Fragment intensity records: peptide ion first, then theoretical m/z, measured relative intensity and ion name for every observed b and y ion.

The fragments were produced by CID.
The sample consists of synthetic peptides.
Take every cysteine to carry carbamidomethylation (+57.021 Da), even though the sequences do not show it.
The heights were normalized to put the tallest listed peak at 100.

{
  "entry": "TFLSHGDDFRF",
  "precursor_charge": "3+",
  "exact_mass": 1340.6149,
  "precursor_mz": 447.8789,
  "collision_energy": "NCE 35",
  "Mz": [166.086, 235.132, 249.123, 293.653, 322.164, 322.187, 350.158, 362.207, 378.669, 379.677, 437.190, 469.256, 490.715, 547.257, 584.283, 586.298, 588.775, 620.791, 643.320, 699.310, 756.331, 758.347, 893.390, 980.422],
  "int": [19.9, 0.8, 15.2, 0.8, 1.1, 1.1, 1.1, 1.9, 1.0, 1.0, 4.5, 7.6, 12.1, 100.0, 1.9, 1.4, 15.9, 18.4, 1.4, 0.6, 1.9, 0.3, 0.1, 0.1],
  "assignment": ["y1", "y3^2", "b2", "b5^2", "b6^2", "y2", "y5^2", "b3", "y6^2", "b7^2", "b8^2", "y3", "y8^2", "y9^2", "y4", "b5", "b10^2", "y10^2", "b6", "y5", "y6", "b7", "y7", "y8"]
}

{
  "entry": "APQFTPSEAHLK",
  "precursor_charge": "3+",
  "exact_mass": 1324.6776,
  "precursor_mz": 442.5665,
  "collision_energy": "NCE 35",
  "Mz": [147.113, 169.097, 199.132, 234.650, 260.197, 297.156, 299.171, 342.687, 391.214, 397.256, 444.224, 468.293, 515.272, 533.751, 545.272, 579.301, 590.293, 597.336, 627.828, 642.325, 684.367, 729.357, 781.420, 858.399, 882.468, 929.436, 1029.536],
  "int": [1.3, 14.3, 3.9, 10.4, 9.2, 5.2, 3.1, 10.9, 100.0, 6.6, 0.2, 18.8, 29.3, 7.7, 21.9, 69.3, 9.2, 24.0, 35.3, 1.7, 16.4, 2.5, 30.0, 3.2, 5.2, 1.0, 0.9],
  "assignment": ["y1", "b2", "y3^2", "y4^2", "y2", "b3", "y5^2", "y6^2", "y7^2", "y3", "b4", "y4", "y9^2", "b10^2", "b5", "y10^2", "b11^2", "y5", "y11^2", "b6", "y6", "b7", "y7", "b8", "y8", "b9", "y9"]
}

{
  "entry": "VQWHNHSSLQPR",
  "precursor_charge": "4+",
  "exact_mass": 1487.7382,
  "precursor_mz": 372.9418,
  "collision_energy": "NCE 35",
  "Mz": [136.589, 175.119, 200.619, 228.134, 257.161, 268.130, 272.172, 275.484, 276.140, 297.140, 313.498, 326.151, 333.161, 344.193, 359.185, 363.846, 400.230, 401.691, 406.532, 414.214, 445.207, 463.897, 469.744, 488.723, 513.314, 538.273, 545.265, 551.273, 600.346, 609.294, 631.313, 657.821, 665.315, 687.378, 802.374, 976.438, 1089.522],
  "int": [2.4, 3.9, 0.9, 3.0, 1.5, 0.7, 95.7, 0.2, 1.0, 1.2, 0.7, 4.7, 0.5, 1.6, 0.7, 28.2, 20.0, 9.1, 100.0, 0.3, 1.4, 9.3, 1.0, 20.6, 2.2, 0.6, 66.2, 1.1, 0.8, 4.4, 0.2, 0.1, 0.1, 0.2, 0.1, 0.1, 0.1],
  "assignment": ["y2^2", "y1", "y3^2", "b2", "y4^2", "b6^3", "y2", "y7^3", "b4^2", "b7^3", "y8^3", "b8^3", "b5^2", "y6^2", "y9^3", "b9^3", "y3", "b6^2", "b10^3", "b3", "b7^2", "y11^3", "y8^2", "b8^2", "y4", "y9^2", "b9^2", "b4", "y5", "b10^2", "y10^2", "b11^2", "b5", "y6", "b6", "b8", "b9"]
}

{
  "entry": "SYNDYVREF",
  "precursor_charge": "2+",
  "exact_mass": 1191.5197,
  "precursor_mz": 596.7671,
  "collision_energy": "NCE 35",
  "Mz": [251.103, 295.129, 357.184, 365.146, 414.698, 451.230, 471.719, 480.173, 514.228, 550.298, 553.251, 643.236, 713.362, 742.304, 828.389, 898.405, 942.432, 1027.448, 1105.495],
  "int": [22.3, 6.2, 0.3, 3.9, 0.8, 100.0, 16.2, 23.1, 21.0, 69.0, 5.0, 17.6, 39.2, 26.7, 35.0, 35.8, 87.4, 15.2, 0.2],
  "assignment": ["b2", "y2", "y5^2", "b3", "y6^2", "y3", "y7^2", "b4", "b8^2", "y4", "y8^2", "b5", "y5", "b6", "y6", "b7", "y7", "b8", "y8"]
}

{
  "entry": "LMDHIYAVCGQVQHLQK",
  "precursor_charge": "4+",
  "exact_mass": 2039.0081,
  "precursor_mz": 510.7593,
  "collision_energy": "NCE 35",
  "Mz": [218.462, 245.132, 249.112, 263.161, 275.171, 294.171, 305.655, 313.179, 327.190, 360.159, 366.522, 376.724, 387.186, 388.255, 399.545, 422.705, 423.224, 440.754, 469.264, 472.239, 477.578, 497.218, 525.314, 549.280, 551.594, 552.254, 560.959, 580.765, 589.289, 599.302, 610.302, 631.975, 634.332, 644.794, 653.373, 715.864, 752.441, 773.365, 826.887, 844.402, 880.500, 883.429, 937.521, 943.471, 1288.581],
  "int": [1.1, 3.7, 1.7, 0.3, 1.0, 0.2, 1.5, 0.7, 0.3, 1.1, 20.3, 1.1, 4.6, 2.7, 13.7, 10.4, 10.4, 1.4, 24.6, 9.4, 5.9, 6.6, 4.2, 100.0, 0.8, 0.8, 6.0, 0.4, 1.0, 75.5, 3.7, 2.2, 31.5, 8.3, 4.1, 20.3, 1.4, 4.9, 3.0, 19.1, 0.5, 0.3, 0.3, 6.0, 0.5],
  "assignment": ["y5^3", "b2", "b4^2", "y4^2", "y2", "y7^3", "b5^2", "y8^3", "y5^2", "b3", "y9^3", "y6^2", "b6^2", "y3", "y10^3", "b7^2", "y11^3", "y7^2", "y8^2", "b8^2", "y12^3", "b4", "y4", "y9^2", "b14^3", "b9^2", "y14^3", "b10^2", "b15^3", "y15^3", "b5", "b16^3", "y11^2", "b11^2", "y5", "y12^2", "y6", "b6", "b14^2", "b7", "y7", "b15^2", "y8", "b8", "b11"]
}

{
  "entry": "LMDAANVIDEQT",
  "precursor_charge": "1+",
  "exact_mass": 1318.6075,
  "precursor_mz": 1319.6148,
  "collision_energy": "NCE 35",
  "Mz": [377.167, 431.196, 492.194, 502.233, 605.278, 616.276, 704.346, 715.344, 818.389, 828.428, 889.426, 943.455, 960.463, 1072.498, 1075.490, 1200.557, 1206.531],
  "int": [0.1, 0.2, 0.5, 0.8, 2.3, 3.1, 3.1, 25.3, 6.3, 33.6, 3.3, 25.5, 2.8, 54.6, 3.2, 100.0, 0.2],
  "assignment": ["y3", "b4", "y4", "b5", "y5", "b6", "y6", "b7", "y7", "b8", "y8", "b9", "y9", "b10", "y10", "b11", "y11"]
}

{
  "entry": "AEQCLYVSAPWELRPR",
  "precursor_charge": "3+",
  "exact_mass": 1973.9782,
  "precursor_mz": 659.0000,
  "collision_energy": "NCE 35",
  "Mz": [201.087, 271.182, 272.172, 329.146, 335.703, 428.273, 477.269, 489.176, 512.788, 541.357, 556.304, 602.260, 605.838, 670.399, 687.370, 743.912, 765.324, 823.927, 852.414, 856.479, 864.392, 887.956, 900.941, 951.424, 952.478, 953.532, 1022.461, 1024.569, 1119.514, 1434.636, 1547.720],
  "int": [3.2, 0.7, 1.8, 4.7, 0.4, 1.3, 9.5, 5.5, 23.9, 2.2, 31.1, 14.2, 37.1, 0.7, 94.6, 45.5, 7.7, 95.0, 1.4, 1.5, 6.0, 100.0, 1.2, 3.5, 2.0, 1.3, 0.7, 0.4, 0.2, 0.1, 0.1],
  "assignment": ["b2", "y4^2", "y2", "b3", "y5^2", "y3", "y7^2", "b4", "y8^2", "y4", "y9^2", "b5", "y10^2", "y5", "y11^2", "y12^2", "b6", "y13^2", "b14^2", "y6", "b7", "y14^2", "b15^2", "b8", "y15^2", "y7", "b9", "y8", "b10", "b12", "b13"]
}

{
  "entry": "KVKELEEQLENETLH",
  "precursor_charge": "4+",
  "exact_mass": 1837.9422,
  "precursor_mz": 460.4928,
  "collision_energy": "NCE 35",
  "Mz": [135.084, 156.077, 185.608, 200.136, 228.171, 243.150, 243.158, 250.129, 269.161, 286.164, 299.700, 307.151, 328.850, 356.266, 364.221, 366.545, 370.208, 371.672, 409.559, 428.214, 447.573, 485.308, 492.772, 499.251, 524.270, 537.934, 549.314, 570.956, 598.392, 613.294, 613.835, 621.286, 670.856, 727.435, 735.378, 742.337, 742.349, 785.902, 806.397, 842.444, 855.421, 856.477, 984.536],
  "int": [0.1, 3.6, 0.6, 0.2, 1.4, 2.6, 2.6, 0.7, 6.8, 0.1, 0.9, 22.4, 3.1, 0.9, 0.9, 15.1, 22.6, 6.6, 97.7, 2.6, 36.1, 14.3, 57.9, 13.3, 2.2, 0.5, 69.0, 0.8, 2.2, 100.0, 100.0, 0.7, 15.3, 2.3, 2.0, 3.2, 3.2, 0.1, 0.1, 0.1, 0.2, 0.3, 0.1],
  "assignment": ["y2^2", "y1", "y3^2", "b5^3", "b2", "b6^3", "b4^2", "y4^2", "y2", "b7^3", "b5^2", "y5^2", "b8^3", "b3", "b6^2", "b9^3", "y3", "y6^2", "b10^3", "y7^2", "b11^3", "b4", "b8^2", "y4", "b13^3", "y13^3", "b9^2", "y14^3", "b5", "y5", "b10^2", "y10^2", "b11^2", "b6", "b12^2", "y6", "y12^2", "b13^2", "y13^2", "b14^2", "y7", "b7", "b8"]
}

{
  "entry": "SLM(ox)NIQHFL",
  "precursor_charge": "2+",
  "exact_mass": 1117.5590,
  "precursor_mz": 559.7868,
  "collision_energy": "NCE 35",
  "Mz": [201.123, 279.170, 329.190, 348.159, 386.211, 416.229, 420.705, 459.729, 462.202, 494.239, 516.271, 544.288, 575.286, 657.372, 703.344, 771.415, 840.403, 918.450, 987.472, 1031.534],
  "int": [6.7, 15.0, 0.1, 6.9, 0.7, 57.5, 5.1, 100.0, 14.0, 48.4, 9.5, 68.8, 39.5, 16.2, 16.3, 47.5, 16.4, 44.6, 4.8, 0.1],
  "assignment": ["b2", "y2", "y5^2", "b3", "y6^2", "y3", "b7^2", "y7^2", "b4", "b8^2", "y8^2", "y4", "b5", "y5", "b6", "y6", "b7", "y7", "b8", "y8"]
}